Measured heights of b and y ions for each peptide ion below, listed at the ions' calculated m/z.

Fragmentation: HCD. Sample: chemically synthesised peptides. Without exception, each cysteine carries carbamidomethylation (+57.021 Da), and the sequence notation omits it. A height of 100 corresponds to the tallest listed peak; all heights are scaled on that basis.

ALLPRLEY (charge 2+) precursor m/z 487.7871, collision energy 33
182.081/5 <y1>
185.128/30 <b2>
298.213/2 <b3>
339.184/5 <y5^2+>
395.727/2 <y6^2+>
580.309/3 <y4>
677.362/100 <y5>
790.446/37 <y6>
793.493/3 <b7>
903.530/2 <y7>

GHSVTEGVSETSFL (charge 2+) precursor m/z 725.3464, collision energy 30
132.102/9 <y1>
195.088/17 <b2>
279.170/100 <y2>
282.120/10 <b3>
334.654/5 <b7^2+>
366.202/9 <y3>
381.188/8 <b4>
384.188/15 <b8^2+>
427.704/13 <b9^2+>
467.250/9 <y4>
482.236/10 <b5>
492.225/11 <b10^2+>
542.749/12 <b11^2+>
611.278/21 <b6>
668.300/25 <b7>
767.368/99 <b8>
854.400/29 <b9>
983.443/26 <b10>
1084.491/21 <b11>
1171.523/29 <b12>
1318.591/5 <b13>

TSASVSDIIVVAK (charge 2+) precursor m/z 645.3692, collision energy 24
147.113/4 <y1>
189.087/33 <b2>
218.150/14 <y2>
260.124/11 <b3>
317.218/12 <y3>
347.156/17 <b4>
416.287/12 <y4>
446.225/8 <b5>
472.295/3 <y9^2+>
515.811/2 <y10^2+>
529.371/8 <y5>
533.257/2 <b6>
551.329/8 <y11^2+>
594.845/3 <y12^2+>
642.455/7 <y6>
648.284/2 <b7>
757.482/18 <y7>
761.368/2 <b8>
844.514/100 <y8>
874.452/2 <b9>
943.582/31 <y9>
973.520/2 <b10>
1030.614/46 <y10>
1072.589/2 <b11>
1101.651/36 <y11>
1188.683/3 <y12>

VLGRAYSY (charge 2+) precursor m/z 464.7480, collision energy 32
182.081/24 <y1>
213.160/6 <b2>
269.113/11 <y2>
426.282/4 <b4>
497.319/4 <b5>
659.315/1 <y5>
660.383/10 <b6>
716.336/100 <y6>
747.415/10 <b7>
829.420/53 <y7>

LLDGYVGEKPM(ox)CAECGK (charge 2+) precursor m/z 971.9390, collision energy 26
204.134/29 <y2>
364.165/43 <y3>
493.208/14 <y4>
562.287/29 <b5>
661.356/29 <b6>
691.299/14 <y12^2+>
801.341/100 <y14^2+>
858.855/57 <y15^2+>
968.363/86 <y8>
975.515/29 <b9>
1096.458/29 <y9>
1282.522/86 <y11>
1381.591/43 <y12>

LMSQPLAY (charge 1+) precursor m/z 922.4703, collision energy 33
182.081/6 <y1>
245.132/35 <b2>
253.118/17 <y2>
332.164/9 <b3>
366.202/8 <y3>
460.222/10 <b4>
463.255/100 <y4>
557.275/7 <b5>
670.359/4 <b6>
741.396/5 <b7>

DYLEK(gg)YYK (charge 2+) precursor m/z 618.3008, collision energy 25
147.113/18 <y1>
279.098/70 <b2>
310.176/18 <y2>
392.182/21 <b3>
473.239/18 <y3>
479.256/45 <y6^2+>
521.224/7 <b4>
560.787/17 <y7^2+>
715.377/36 <y4>
763.362/6 <b5>
844.420/89 <y5>
926.425/8 <b6>
957.504/100 <y6>
1089.489/12 <b7>

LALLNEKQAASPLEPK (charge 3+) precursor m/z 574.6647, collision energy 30
147.113/13 <y1>
185.128/88 <b2>
187.108/5 <y3^2+>
244.166/100 <y2>
292.176/20 <y5^2+>
298.213/42 <b3>
335.692/9 <y6^2+>
373.208/8 <y3>
411.297/7 <b4>
455.771/3 <b8^2+>
486.292/7 <y4>
491.290/3 <b9^2+>
583.345/67 <y5>
656.349/17 <y12^2+>
670.377/62 <y6>
712.891/25 <y13^2+>
741.414/56 <y7>
769.433/32 <y14^2+>
782.477/4 <b7>
804.951/19 <y15^2+>
812.451/51 <y8>
910.536/4 <b8>
940.510/30 <y9>
1311.690/4 <y12>